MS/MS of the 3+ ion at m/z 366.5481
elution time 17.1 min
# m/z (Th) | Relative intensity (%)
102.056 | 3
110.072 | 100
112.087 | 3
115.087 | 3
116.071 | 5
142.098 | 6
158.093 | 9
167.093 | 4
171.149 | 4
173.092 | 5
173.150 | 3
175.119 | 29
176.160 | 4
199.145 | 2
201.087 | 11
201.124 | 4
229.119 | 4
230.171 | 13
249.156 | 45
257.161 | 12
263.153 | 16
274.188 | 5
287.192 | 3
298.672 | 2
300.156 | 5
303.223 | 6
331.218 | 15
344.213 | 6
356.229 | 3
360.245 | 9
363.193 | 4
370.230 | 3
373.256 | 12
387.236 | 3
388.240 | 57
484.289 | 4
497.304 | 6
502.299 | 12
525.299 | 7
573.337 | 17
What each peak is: 110.07 immonium H; 388.24 b2; 175.12 y1; 573.34 y5; 263.15 b3²⁺; 331.22 b1; 230.17 whole tag; 373.26 y3; 502.30 y4; 257.16 y2-NH3; 201.09 internal AE; 158.09 y1-NH3; 360.25 a2; 525.30 b3; 497.30 a3; 303.22 a1; 274.19 y2; 300.16 internal AEV; 173.09 internal AE-CO; 484.29 y4-H2O; 171.15 internal VV-CO; 229.12 internal EV; 201.12 internal EV-CO; 363.19 b5²⁺; 102.06 immonium E; 370.23 b2-H2O; 112.09 immonium R-NH3; 356.23 y3-NH3; 298.67 b4²⁺; 199.15 internal VV
Top candidate: [TMT6plex]-TGHAEVVR - 99%
Calculated mass: 1096.6192 Da
Error: +3.0 ppm
Matched intensity: 83%
Cleavages seen: 7 of 7
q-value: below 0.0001
Residues the ladder does not order: none

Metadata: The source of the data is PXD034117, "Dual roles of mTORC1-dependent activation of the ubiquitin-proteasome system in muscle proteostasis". The sample was prepared from Mus musculus. Peptides were produced with trypsin as the protease. Acquisition instrument: Q Exactive HF.